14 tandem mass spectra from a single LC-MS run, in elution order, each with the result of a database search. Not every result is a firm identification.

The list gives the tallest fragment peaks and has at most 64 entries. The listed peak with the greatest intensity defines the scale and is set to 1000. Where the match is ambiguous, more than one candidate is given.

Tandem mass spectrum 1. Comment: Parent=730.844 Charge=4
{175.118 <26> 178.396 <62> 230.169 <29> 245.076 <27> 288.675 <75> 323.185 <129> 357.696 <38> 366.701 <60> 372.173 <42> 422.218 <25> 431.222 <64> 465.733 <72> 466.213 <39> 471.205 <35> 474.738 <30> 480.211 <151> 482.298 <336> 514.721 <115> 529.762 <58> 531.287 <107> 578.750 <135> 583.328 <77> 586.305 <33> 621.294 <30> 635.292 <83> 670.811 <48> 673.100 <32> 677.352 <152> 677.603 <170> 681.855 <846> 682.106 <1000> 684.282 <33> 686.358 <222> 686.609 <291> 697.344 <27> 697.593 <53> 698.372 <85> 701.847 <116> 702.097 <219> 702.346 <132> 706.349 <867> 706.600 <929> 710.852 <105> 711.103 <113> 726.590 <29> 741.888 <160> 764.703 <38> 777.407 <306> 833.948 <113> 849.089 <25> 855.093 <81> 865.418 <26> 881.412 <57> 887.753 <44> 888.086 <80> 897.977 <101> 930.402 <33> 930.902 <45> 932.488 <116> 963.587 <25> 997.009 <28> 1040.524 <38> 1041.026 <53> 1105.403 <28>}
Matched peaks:
  175.118 y1
  288.675 b2^2
  323.185 b3-H3PO4^2
  366.701 b4-H3PO4^2
  372.173 b3^2
  431.222 b5-H3PO4^2
  471.205 b5-H2O^2
  480.211 b5^2
  482.298 y6^2
  514.721 b6-H3PO4^2
  531.287 y5
  578.750 b7-H3PO4^2
  583.328 y8^2
  635.292 b8-H3PO4^2
  670.811 b9-H3PO4^2
  684.282 b8^2
  698.372 y10^2
  706.349 parent-H3PO4^4
  706.600 parent-H3PO4^4+i
  726.590 parent-NH3^4
  741.888 y11^2
  777.407 y12^2
  833.948 y13^2
  897.977 y14^2
  930.402 b14-H3PO4^2
  930.902 b14-H3PO4^2+i
  932.488 y15-H3PO4^2
  963.587 y6
  997.009 y16-H3PO4^2
  1040.524 y17-H3PO4^2
  1041.026 y17-H3PO4^2+i
Possible identities:
1. (+304.21)-RDS(+79.97)SES(+79.97)QLASTESDK(+304.21)PTTGR: 98%
Modified residues: a TMTpro tag on the N-terminus, phosphorylation on S3, phosphorylation on S6 and a TMTpro tag on K15
Elemental formula: C100[13C]14H194N30[15N]4O50P2
Intensity explained: 51%

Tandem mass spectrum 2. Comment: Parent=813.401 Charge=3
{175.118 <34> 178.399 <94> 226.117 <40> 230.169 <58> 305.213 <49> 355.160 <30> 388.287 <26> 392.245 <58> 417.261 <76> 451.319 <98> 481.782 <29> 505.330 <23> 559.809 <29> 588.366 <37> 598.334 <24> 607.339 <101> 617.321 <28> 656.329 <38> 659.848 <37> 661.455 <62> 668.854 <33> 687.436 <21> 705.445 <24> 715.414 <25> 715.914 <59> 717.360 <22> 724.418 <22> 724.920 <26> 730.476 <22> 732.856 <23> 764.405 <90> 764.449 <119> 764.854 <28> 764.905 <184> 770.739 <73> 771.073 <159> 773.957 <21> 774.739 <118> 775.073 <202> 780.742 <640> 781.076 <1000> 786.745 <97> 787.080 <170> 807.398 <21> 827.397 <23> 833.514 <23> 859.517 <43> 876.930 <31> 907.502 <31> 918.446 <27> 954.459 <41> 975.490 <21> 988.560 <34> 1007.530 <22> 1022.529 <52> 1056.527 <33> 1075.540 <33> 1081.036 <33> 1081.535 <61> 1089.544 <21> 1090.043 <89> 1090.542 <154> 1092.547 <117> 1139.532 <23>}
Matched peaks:
  305.213 whole tag
  392.245 b1
  417.261 y4^2
  451.319 y1
  481.782 y5^2
  505.330 b2
  559.809 y7-H3PO4^2
  588.366 b3-H2O
  659.848 y9-H3PO4^2
  687.436 b4-H2O
  705.445 b4
  717.360 y10-H3PO4^2
  780.742 parent-H3PO4^3
  781.076 parent-H3PO4^3+i
  807.398 parent-H2O^3
  833.514 y4
  907.502 b6
  918.446 y14-H3PO4^2
  1022.529 b7
Possible identities:
1. (+304.21)-SLTVSDDAESS(+79.97)EPERK(+304.21): 55%
2. (+304.21)-SLTVSDDAES(+79.97)SEPERK(+304.21): 40%
The doubt is over which residue is modified.

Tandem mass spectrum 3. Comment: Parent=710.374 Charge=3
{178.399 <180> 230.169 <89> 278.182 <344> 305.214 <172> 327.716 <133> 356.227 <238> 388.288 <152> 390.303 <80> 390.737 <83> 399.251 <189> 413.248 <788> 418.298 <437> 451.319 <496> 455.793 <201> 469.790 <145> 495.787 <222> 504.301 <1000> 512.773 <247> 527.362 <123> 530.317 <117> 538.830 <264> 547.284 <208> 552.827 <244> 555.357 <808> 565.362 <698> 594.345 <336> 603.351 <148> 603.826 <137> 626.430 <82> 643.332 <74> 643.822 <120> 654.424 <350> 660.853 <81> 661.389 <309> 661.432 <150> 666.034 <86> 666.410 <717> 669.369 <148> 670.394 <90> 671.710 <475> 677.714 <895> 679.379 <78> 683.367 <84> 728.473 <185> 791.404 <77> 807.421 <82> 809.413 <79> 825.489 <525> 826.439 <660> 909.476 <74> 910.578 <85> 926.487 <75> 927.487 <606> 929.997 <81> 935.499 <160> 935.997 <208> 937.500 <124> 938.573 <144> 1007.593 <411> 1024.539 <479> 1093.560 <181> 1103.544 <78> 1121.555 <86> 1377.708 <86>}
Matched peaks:
  278.182 b2^2
  305.214 whole tag
  327.716 b3^2
  356.227 b4^2
  390.303 a1
  413.248 b5^2
  418.298 b1
  451.319 y1
  469.790 b6^2
  504.301 b7-H3PO4^2
  512.773 y6^2
  527.362 a2
  547.284 y7-H3PO4^2
  552.827 b8-H3PO4^2
  555.357 b2
  565.362 y2
  603.351 b9-H3PO4^2
  603.826 y8-H3PO4^2
  626.430 a3
  643.332 b9-H2O^2
  643.822 b9-NH3^2
  654.424 b3
  660.853 y9-H3PO4^2
  666.410 y3
  677.714 parent-H3PO4^3
  683.367 b10-H3PO4^2
  807.421 y12-H3PO4^2
  809.413 y4-NH3
  825.489 b5
  826.439 y4
  909.476 y5-H2O
  910.578 a6
  927.487 y5
  938.573 b6
  1007.593 b7-H3PO4
  1024.539 y6
  1093.560 y7-H3PO4
  1377.708 y10-H3PO4
Possible identities:
1. (+304.21)-LHVGNIS(+79.97)PTC(+57.02)TNK(+304.21): 99%
Modified residues: a TMTpro tag on the N-terminus, phosphorylation on S7, carbamidomethylation on C10 and a TMTpro tag on K13
Elemental formula: C76[13C]14H152N21[15N]4O29PS
Intensity explained: 74%
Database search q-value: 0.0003

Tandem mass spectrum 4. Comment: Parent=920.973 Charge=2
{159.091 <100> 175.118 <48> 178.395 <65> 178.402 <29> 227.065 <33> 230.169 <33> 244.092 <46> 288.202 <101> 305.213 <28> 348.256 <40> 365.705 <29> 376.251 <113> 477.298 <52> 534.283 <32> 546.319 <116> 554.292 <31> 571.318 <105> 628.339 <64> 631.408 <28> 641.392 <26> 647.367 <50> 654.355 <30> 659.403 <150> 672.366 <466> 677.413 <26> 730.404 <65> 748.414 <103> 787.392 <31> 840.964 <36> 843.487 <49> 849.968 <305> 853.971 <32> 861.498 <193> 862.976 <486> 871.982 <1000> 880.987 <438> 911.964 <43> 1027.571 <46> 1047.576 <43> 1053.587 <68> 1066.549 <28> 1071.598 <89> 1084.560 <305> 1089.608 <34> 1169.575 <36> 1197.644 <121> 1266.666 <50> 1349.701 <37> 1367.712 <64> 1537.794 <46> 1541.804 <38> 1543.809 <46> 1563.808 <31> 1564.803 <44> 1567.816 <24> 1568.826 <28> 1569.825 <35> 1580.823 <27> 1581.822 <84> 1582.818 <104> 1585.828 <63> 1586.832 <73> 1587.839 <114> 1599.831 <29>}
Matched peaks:
  175.118 y1
  288.202 y2
  305.213 whole tag
  348.256 a1
  376.251 b1
  477.298 b2
  546.319 b3-H3PO4
  554.292 y5-NH3
  571.318 y5
  654.355 y6-H2O
  659.403 b4-H3PO4
  672.366 y6
  787.392 y7
  843.487 b6-H3PO4
  871.982 parent-H3PO4^2
  911.964 parent-H2O^2
  1066.549 y10-H2O
  1071.598 b8-H3PO4
  1084.560 y10
  1169.575 b8
  1197.644 y11
  1266.666 y12-H3PO4
  1367.712 y13-H3PO4
Possible identities:
1. (+304.21)-ATS(+79.97)LPSLDTPGELR: 99%
Modified residues: a TMTpro tag on the N-terminus and phosphorylation on S3
Elemental formula: C70[13C]7H131N18[15N]2O29P
Intensity explained: 49%

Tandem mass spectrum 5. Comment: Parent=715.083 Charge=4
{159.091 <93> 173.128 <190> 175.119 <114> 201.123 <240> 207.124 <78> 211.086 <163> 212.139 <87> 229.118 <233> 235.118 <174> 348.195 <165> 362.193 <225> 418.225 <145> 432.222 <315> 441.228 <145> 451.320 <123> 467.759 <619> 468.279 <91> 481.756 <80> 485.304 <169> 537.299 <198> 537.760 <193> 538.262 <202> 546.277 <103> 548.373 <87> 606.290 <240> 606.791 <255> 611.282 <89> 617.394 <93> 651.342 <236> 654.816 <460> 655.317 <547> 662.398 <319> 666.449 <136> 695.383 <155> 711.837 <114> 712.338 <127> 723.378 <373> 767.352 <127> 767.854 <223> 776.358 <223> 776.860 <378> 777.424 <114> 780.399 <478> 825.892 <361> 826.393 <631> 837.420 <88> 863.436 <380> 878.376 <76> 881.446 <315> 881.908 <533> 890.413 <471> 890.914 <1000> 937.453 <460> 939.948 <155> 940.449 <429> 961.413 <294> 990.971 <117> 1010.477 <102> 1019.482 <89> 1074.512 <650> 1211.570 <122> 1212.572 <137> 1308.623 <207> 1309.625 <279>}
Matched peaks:
  159.091 immonium W
  173.128 int. TV-CO
  175.119 y1
  201.123 int. TV
  207.124 int. PH-CO
  229.118 int. VE
  235.118 int. PH
  468.279 b1
  537.299 b2-H3PO4
  537.760 y8^2
  538.262 y8^2+i
  606.290 y9^2
  606.791 y9^2+i
  654.816 y10^2
  655.317 y10^2+i
  662.398 y5
  711.837 y11^2
  712.338 y11^2+i
  723.378 b3-H3PO4
  767.352 y12-H2O^2
  767.854 y12-H2O^2+i
  776.358 y12^2
  776.860 y12^2+i
  777.424 y6
  780.399 b4-H3PO4
  825.892 y13^2
  826.393 y13^2+i
  878.376 b4
  881.446 b5-H3PO4
  881.908 y14-NH3^2
  890.413 y14^2
  890.914 y14^2+i
  937.453 y7
  939.948 y15^2
  961.413 b5-H2O
  1010.477 y17-NH3^2
  1074.512 y8
  1211.570 y9
  1212.572 y9+i
  1308.623 y10
  1309.625 y10+i
Possible identities:
1. (+304.21)-YS(+79.97)WGTVEVENPHHC(+57.02)DFLNLR: 99%
Modified residues: a TMTpro tag on the N-terminus, phosphorylation on S2 and carbamidomethylation on C14
Elemental formula: C118[13C]7H183N32[15N]2O39PS
Intensity explained: 73%
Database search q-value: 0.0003

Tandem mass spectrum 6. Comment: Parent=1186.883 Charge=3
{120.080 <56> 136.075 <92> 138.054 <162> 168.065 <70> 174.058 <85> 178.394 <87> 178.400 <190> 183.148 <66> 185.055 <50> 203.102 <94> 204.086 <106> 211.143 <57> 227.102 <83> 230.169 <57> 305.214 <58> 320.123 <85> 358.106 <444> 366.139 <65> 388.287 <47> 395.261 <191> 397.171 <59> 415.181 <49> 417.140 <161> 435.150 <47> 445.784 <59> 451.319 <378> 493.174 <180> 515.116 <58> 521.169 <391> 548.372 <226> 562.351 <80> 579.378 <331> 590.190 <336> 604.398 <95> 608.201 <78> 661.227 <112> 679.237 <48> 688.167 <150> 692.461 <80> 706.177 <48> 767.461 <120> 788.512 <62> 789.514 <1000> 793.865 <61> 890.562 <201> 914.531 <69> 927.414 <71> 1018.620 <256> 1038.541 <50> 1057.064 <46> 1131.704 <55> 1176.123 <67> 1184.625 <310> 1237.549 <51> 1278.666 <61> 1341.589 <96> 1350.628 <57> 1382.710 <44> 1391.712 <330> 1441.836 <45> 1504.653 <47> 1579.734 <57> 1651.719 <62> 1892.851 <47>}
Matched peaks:
  120.080 immonium F
  136.075 immonium Y
  174.058 b1
  183.148 int. PL-CO
  211.143 int. PL
  227.102 int. PE
  305.214 whole tag
  358.106 b3-H3PO4
  395.261 y4^2
  415.181 int. PEST
  445.784 y5^2
  451.319 y1
  521.169 b4-H3PO4
  562.351 y2-NH3
  579.378 y2
  608.201 b5-H3PO4
  679.237 b6-H3PO4
  688.167 b5-H2O
  692.461 y3
  706.177 b5
  789.514 y4
  890.562 y5
  1018.620 y7
  1057.064 y16^2
  1131.704 y8
  1184.625 y19^2
  1278.666 y21^2
  1382.710 y23-H2O^2
  1391.712 y23^2
  1441.836 y10
Possible identities:
1. (+42.01)-MDS(+79.97)YSAPESTPSASSRPEDYFIGATPLQK(+304.21): 98%
Modified residues: acetylation on the N-terminus, phosphorylation on S3 and a TMTpro tag on K29
Elemental formula: C146[13C]7H234N35[15N]2O56PS
Intensity explained: 62%
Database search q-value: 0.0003

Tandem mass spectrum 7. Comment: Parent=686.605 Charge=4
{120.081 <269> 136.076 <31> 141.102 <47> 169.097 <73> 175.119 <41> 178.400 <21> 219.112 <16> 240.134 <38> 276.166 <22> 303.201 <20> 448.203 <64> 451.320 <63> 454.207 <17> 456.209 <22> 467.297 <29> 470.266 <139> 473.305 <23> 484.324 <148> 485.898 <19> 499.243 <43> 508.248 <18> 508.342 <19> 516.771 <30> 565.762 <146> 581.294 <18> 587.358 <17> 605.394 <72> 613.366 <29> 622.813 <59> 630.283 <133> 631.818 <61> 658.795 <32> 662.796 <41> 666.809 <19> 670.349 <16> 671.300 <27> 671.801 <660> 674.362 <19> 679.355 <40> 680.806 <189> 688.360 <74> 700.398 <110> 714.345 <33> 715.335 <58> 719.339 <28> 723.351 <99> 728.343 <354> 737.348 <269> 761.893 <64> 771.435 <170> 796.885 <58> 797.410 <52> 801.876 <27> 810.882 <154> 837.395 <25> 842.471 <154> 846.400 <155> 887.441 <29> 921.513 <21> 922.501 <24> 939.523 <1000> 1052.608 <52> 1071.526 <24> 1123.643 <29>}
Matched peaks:
  120.081 immonium F
  141.102 int. PA-CO
  169.097 int. PA
  175.119 y1
  219.112 int. FA
  240.134 int. PAA
  456.209 int. PAASE
  467.297 y4-NH3
  470.266 y9^2
  484.324 y4
  499.243 b7-H2O^2
  508.248 b7^2
  516.771 b8-H3PO4^2
  565.762 b8^2
  581.294 b9-H3PO4^2
  587.358 b3-H2O
  613.366 y5
  630.283 b9^2
  631.818 b10-H3PO4^2
  671.801 b10-H2O^2
  680.806 b10^2
  688.360 b11-H3PO4^2
  700.398 y6
  728.343 b11-H2O^2
  737.348 b11^2
  761.893 b12-H3PO4^2
  771.435 y7
  797.410 b13-H3PO4^2
  801.876 b12-H2O^2
  810.882 b12^2
  837.395 b13-H2O^2
  842.471 y8
  846.400 b13^2
  921.513 y9-H2O
  922.501 y9-NH3
  939.523 y9
  1052.608 y10
  1123.643 y11
Possible identities:
1. (+304.21)-RGSSGS(+79.97)VDETLFALPAASEPVIR: 35%
2. (+304.21)-RGSS(+79.97)GSVDETLFALPAASEPVIR: 35%
3. (+304.21)-RGS(+79.97)SGSVDETLFALPAASEPVIR: 30%
The doubt is over which residue is modified.

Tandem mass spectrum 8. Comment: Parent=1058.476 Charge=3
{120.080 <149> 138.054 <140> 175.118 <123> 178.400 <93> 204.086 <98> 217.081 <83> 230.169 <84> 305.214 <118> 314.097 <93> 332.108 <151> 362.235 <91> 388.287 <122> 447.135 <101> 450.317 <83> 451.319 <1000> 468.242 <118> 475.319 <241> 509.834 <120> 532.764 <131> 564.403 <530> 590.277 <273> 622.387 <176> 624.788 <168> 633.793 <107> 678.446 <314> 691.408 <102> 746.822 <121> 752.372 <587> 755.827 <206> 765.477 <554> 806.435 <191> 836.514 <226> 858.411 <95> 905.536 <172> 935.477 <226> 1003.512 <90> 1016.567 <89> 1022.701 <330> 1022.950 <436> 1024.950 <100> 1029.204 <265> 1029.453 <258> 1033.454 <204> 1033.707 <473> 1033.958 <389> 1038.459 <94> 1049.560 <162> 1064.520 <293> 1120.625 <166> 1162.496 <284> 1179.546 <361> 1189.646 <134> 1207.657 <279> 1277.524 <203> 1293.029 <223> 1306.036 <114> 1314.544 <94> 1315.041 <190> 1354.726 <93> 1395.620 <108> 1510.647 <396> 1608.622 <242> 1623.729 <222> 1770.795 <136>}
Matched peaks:
  120.080 immonium F
  217.081 int. SE
  305.214 whole tag
  314.097 int. EDS-H2O
  332.108 int. EDS
  362.235 b1
  447.135 int. DSED
  451.319 y1
  475.319 b2
  564.403 y2
  622.387 b3
  678.446 y3
  691.408 b4-H3PO4
  765.477 y4
  806.435 b5-H3PO4
  836.514 y5
  905.536 y6-H3PO4
  935.477 b6-H3PO4
  1003.512 y6
  1033.454 b6
  1064.520 b7-H3PO4
  1120.625 y8-H3PO4
  1162.496 b7
  1179.546 b8-H3PO4
  1207.657 y9-H3PO4
  1277.524 b8
  1354.726 y10-H3PO4
  1395.620 b10-H3PO4
  1510.647 b11-H3PO4
  1608.622 b11
  1623.729 b12-H3PO4
  1770.795 b13-H3PO4
Possible identities:
1. (+304.21)-GLFS(+79.97)DEEDSEDLFSSQS(+79.97)ASNLK(+304.21): 99%
Modified residues: a TMTpro tag on the N-terminus, phosphorylation on S4, phosphorylation on S17 and a TMTpro tag on K22
Elemental formula: C117[13C]14H205N27[15N]4O55P2
Intensity explained: 56%
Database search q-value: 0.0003

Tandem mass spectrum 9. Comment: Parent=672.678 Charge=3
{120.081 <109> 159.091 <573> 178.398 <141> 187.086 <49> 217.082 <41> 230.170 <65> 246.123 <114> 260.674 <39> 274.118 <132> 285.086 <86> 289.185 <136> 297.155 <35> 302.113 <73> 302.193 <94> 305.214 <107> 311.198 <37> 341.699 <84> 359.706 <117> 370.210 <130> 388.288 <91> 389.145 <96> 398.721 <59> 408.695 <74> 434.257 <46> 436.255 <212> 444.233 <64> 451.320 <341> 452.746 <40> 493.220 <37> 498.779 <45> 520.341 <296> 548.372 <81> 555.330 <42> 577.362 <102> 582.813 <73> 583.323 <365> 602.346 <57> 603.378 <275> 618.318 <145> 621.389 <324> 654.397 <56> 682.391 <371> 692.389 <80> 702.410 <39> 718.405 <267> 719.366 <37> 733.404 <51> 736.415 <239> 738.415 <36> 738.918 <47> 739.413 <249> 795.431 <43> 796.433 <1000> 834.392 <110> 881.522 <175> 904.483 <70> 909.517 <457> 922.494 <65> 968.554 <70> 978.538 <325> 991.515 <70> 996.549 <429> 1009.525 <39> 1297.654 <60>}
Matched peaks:
  120.081 immonium F
  159.091 immonium W
  217.082 int. DT
  246.123 int. SW-CO
  260.674 y2-H3PO4^2
  274.118 int. SW
  302.113 int. WD
  305.214 whole tag
  311.198 y3-H3PO4^2
  389.145 int. SWD
  408.695 y4-H2O^2
  436.255 b1
  451.320 y1
  520.341 y2-H3PO4
  555.330 a2
  583.323 b2
  618.318 y2
  621.389 y3-H3PO4
  654.397 a3
  682.391 b3
  719.366 y3
  736.415 y4-H3PO4
  739.413 b4
  796.433 b5
  834.392 y4
  881.522 a6
  909.517 b6
  922.494 y5-H3PO4
  968.554 a7
  978.538 b7-H2O
  996.549 b7
  1009.525 y6-H3PO4
  1297.654 b9
Possible identities:
1. (+304.21)-MFVGGLSWDTS(+79.97)K(+304.21): 99%
Modified residues: a TMTpro tag on the N-terminus, phosphorylation on S11 and a TMTpro tag on K12
Elemental formula: C76[13C]14H141N16[15N]4O27PS
Intensity explained: 72%
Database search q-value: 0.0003

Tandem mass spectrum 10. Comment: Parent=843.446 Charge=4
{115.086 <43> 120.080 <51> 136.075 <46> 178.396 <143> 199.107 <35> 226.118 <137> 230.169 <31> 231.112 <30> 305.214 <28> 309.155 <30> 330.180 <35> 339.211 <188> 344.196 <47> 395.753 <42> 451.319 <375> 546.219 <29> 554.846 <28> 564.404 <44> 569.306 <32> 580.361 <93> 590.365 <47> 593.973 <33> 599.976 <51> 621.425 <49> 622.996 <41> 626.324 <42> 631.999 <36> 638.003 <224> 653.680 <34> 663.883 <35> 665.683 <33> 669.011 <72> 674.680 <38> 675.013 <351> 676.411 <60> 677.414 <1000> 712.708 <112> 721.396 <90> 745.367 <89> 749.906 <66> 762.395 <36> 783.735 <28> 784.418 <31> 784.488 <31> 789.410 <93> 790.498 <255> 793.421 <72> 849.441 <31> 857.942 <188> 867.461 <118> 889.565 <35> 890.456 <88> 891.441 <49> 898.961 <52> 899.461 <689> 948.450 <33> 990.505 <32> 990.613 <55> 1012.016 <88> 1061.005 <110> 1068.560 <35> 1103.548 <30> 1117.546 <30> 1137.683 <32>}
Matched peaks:
  120.080 immonium F
  226.118 int. PQ
  305.214 whole tag
  339.211 y3^2
  395.753 y4^2
  451.319 y1
  554.846 b4^2
  580.361 y2
  590.365 b5^2
  663.883 b6^2
  677.414 y3
  721.396 b7^2
  749.906 b8^2
  784.418 b9-H2O^2
  790.498 y4
  793.421 b9^2
  857.942 b10^2
  889.565 y5
  899.461 b11-H3PO4^2
  948.450 b11^2
  990.613 y6
  1012.016 b13-H3PO4^2
  1061.005 b13^2
  1068.560 b14-H3PO4^2
  1117.546 b14^2
  1137.683 y7
Possible identities:
1. (+304.21)-K(+304.21)IEEAM(+15.99)DGSET(+79.97)PQLFTVLPEK(+304.21): 98%
Modified residues: a TMTpro tag on the N-terminus, a TMTpro tag on K1, oxidation on M6, phosphorylation on T11 and a TMTpro tag on K21
Elemental formula: C128[13C]21H244N27[15N]6O49PS
Intensity explained: 62%
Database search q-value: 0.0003

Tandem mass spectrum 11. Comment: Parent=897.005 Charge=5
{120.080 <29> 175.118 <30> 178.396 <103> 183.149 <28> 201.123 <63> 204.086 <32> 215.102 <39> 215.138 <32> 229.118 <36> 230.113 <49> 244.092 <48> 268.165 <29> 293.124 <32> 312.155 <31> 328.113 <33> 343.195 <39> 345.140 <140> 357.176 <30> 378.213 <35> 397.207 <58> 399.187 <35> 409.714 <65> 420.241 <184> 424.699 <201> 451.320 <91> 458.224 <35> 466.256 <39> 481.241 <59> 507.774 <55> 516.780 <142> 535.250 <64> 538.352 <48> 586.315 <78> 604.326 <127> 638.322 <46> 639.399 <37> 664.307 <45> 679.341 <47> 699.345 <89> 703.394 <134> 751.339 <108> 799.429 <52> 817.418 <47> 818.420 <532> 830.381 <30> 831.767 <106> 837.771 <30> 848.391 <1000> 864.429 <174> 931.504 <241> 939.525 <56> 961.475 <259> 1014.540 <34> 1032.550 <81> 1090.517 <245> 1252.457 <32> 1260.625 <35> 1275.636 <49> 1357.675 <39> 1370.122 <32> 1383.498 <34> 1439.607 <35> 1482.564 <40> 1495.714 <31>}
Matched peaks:
  120.080 immonium F
  175.118 y1
  201.123 int. LS
  215.102 int. VD
  215.138 int. IT
  229.118 int. DI
  230.113 int. TQ
  244.092 int. QD
  268.165 int. PGL
  343.195 int. ITQ
  345.140 int. TQD
  357.176 int. QDL
  397.207 int. PGLE
  399.187 int. PSVD
  420.241 b1
  424.699 y7^2
  458.224 int. DITQ
  481.241 y8^2
  586.315 b3-H2O
  604.326 b3
  664.307 y5
  679.341 y12^2
  703.394 b4
  751.339 y6
  818.420 b5
  830.381 y7-H2O
  848.391 y7
  931.504 b6
  961.475 y8
  1014.540 b7-H2O
  1032.550 b7
  1090.517 y9
  1260.625 y11
  1275.636 b9
  1357.675 y12
  1370.122 b21^2
Possible identities:
1. (+304.21)-DPSVDITQDLVDESEEERFDDMSS(+79.97)PGLELPSC(+57.02)ELSR: 70%
2. (+304.21)-DPSVDITQDLVDESEEERFDDMS(+79.97)SPGLELPSC(+57.02)ELSR: 15%
3. something unlisted: 15%
The doubt is over which residue is modified.

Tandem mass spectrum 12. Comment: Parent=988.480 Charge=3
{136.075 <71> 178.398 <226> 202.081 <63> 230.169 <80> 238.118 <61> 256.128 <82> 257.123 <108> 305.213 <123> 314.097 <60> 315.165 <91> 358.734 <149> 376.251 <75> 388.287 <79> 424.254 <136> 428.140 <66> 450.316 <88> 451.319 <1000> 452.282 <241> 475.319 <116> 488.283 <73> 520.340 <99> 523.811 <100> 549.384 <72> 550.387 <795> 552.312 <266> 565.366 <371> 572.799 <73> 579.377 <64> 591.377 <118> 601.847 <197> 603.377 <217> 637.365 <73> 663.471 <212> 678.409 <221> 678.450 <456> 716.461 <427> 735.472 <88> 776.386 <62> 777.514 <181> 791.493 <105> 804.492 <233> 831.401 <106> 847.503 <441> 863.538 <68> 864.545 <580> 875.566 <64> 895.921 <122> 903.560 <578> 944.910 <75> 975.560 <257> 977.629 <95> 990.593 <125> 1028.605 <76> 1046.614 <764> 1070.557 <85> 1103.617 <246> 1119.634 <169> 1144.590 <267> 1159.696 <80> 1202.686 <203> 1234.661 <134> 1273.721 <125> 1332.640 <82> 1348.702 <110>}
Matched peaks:
  202.081 int. SN
  305.213 whole tag
  315.165 int. ISN
  451.319 y1
  452.282 b1
  550.387 y2
  565.366 b2
  663.471 y3
  678.450 b3
  735.472 b4
  777.514 y4
  804.492 b5-H3PO4
  864.545 y5
  903.560 b6-H3PO4
  977.629 y6
  990.593 b7-H3PO4
  1070.557 b7-H2O
  1119.634 b8-H3PO4
  1234.661 b9-H3PO4
  1332.640 b9
  1348.702 b10-H3PO4
Possible identities:
1. (+304.21)-FIIGS(+79.97)VSEDNS(+79.97)EDEISNLVK(+304.21): 95%
Modified residues: a TMTpro tag on the N-terminus, phosphorylation on S5, phosphorylation on S11 and a TMTpro tag on K20
Elemental formula: C110[13C]14H203N25[15N]4O49P2
Intensity explained: 47%
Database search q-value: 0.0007

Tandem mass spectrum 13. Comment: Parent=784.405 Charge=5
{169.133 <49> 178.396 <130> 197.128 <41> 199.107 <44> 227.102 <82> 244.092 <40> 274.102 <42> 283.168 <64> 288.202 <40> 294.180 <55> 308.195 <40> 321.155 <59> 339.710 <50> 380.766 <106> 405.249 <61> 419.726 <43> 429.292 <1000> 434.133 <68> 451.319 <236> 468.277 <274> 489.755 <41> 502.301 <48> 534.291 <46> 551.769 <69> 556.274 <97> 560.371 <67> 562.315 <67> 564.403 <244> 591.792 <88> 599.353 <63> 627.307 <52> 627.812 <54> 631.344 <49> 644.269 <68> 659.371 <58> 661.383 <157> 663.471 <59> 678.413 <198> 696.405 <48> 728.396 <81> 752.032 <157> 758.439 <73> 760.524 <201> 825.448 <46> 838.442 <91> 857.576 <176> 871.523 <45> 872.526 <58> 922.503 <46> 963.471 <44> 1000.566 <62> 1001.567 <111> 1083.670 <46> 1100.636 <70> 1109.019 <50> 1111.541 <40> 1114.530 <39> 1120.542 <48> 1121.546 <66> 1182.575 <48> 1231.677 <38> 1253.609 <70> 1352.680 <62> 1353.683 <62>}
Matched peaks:
  169.133 int. PV-CO
  197.128 int. PV
  199.107 int. TP
  227.102 int. PE
  274.102 int. SAD
  294.180 int. PPV
  308.195 int. PPL
  380.766 y4^2
  405.249 int. PPPL
  429.292 y5^2
  434.133 int. C(+57.02)SAD
  451.319 y1
  468.277 b1
  502.301 int. PPPPL
  534.291 int. PPLPE
  564.403 y2
  599.353 int. PPPPPL
  631.344 int. PPPLPE
  644.269 int. PLC(+57.02)SAD
  663.471 y3
  678.413 b3
  760.524 y4
  838.442 b4
  857.576 y5
  1083.670 y7
  1100.636 y19-H3PO4^2
  1111.541 b7
  1182.575 b8
  1253.609 b9
  1352.680 b10
  1353.683 b10+i
Possible identities:
1. (+304.21)-YPLC(+57.02)SADAAVS(+79.97)TTPPGS(+79.97)PPPPPPLPEPPVLK(+304.21): 25%
2. (+304.21)-YPLC(+57.02)SADAAVSTT(+79.97)PPGS(+79.97)PPPPPPLPEPPVLK(+304.21): 25%
3. (+304.21)-YPLC(+57.02)SADAAVS(+79.97)TT(+79.97)PPGSPPPPPPLPEPPVLK(+304.21): 15%
4. (+304.21)-YPLC(+57.02)SADAAVST(+79.97)TPPGS(+79.97)PPPPPPLPEPPVLK(+304.21): 15%
5. something unlisted: 20%
The doubt is over which residue is modified.

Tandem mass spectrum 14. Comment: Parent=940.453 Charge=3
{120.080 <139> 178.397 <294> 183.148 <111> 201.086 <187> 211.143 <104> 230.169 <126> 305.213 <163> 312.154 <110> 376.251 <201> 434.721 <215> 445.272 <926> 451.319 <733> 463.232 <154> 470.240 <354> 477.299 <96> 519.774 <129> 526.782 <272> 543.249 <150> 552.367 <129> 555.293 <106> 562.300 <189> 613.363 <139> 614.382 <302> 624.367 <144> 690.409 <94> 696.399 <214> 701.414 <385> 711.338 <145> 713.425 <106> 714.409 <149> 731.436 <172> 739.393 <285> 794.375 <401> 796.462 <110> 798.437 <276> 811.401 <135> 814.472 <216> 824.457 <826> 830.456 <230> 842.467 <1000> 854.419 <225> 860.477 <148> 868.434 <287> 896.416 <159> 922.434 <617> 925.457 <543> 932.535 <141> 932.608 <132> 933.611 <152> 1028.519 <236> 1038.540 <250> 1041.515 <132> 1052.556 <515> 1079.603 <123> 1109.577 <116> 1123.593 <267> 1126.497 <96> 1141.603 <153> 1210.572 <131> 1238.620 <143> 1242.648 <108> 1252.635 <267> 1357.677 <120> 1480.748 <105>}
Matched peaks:
  120.080 immonium F
  305.213 whole tag
  451.319 y1
  477.299 b2
  614.382 y2
  624.367 b3
  739.393 b4
  798.437 y4-H3PO4
  854.419 b5
  925.457 b6
  1038.540 b7
  1041.515 y6-H3PO4
  1109.577 b8
  1238.620 b9
Possible identities:
1. (+304.21)-TAFDDAIAELDTLNEDS(+79.97)YK(+304.21): 80%
2. (+304.21)-TAFDDAIAELDT(+79.97)LNEDSYK(+304.21): 15%
The doubt is over which residue is modified.

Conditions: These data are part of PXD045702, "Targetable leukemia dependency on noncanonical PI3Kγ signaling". Species of origin: Homo sapiens. Recorded for this sample: extract: phosphopeptide enrichment (Fe-NTA). Proteins were proteolysed with trypsin. The mass spectrometer used was Orbitrap Fusion Lumos, with HCD as the fragmentation method.